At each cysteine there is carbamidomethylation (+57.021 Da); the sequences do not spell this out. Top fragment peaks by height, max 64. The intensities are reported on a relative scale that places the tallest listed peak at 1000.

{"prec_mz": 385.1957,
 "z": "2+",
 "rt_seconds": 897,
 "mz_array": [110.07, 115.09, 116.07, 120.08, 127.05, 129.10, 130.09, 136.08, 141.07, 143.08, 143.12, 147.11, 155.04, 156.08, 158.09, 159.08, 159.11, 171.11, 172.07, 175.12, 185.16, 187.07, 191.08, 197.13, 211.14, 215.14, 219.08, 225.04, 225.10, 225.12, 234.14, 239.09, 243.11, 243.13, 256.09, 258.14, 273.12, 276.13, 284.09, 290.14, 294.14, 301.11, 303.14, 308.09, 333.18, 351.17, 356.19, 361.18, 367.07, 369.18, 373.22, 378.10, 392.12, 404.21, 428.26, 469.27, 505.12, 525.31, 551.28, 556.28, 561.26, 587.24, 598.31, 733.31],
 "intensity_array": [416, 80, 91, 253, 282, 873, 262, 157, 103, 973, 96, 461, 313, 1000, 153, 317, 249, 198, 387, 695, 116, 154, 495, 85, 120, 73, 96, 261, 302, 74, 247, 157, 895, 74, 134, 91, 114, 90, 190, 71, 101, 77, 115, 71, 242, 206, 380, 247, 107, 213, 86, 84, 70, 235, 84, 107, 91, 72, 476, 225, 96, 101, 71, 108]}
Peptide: GNELISH
Estimated probability: 0.98
Modifications: none
Elemental formula: C32H52N10O12
Share of listed intensity explained: 29%
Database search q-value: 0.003
Measured neutral mass: 768.377 Da
Peptide ends: one end was not made by the enzyme
Residues the ladder does not order: G1-N2
Assignments:
156.08: y1
243.11: y2
110.07: imm. H
172.07: b2
356.19: y3
155.04: b2-NH3
225.10: y2-H2O
284.09: b3-NH3
273.12: a3
469.27: y4
301.11: b3
598.31: y5

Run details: Protein digestion was performed with trypsin. Instrument used: Q Exactive. Fragmentation used: HCD.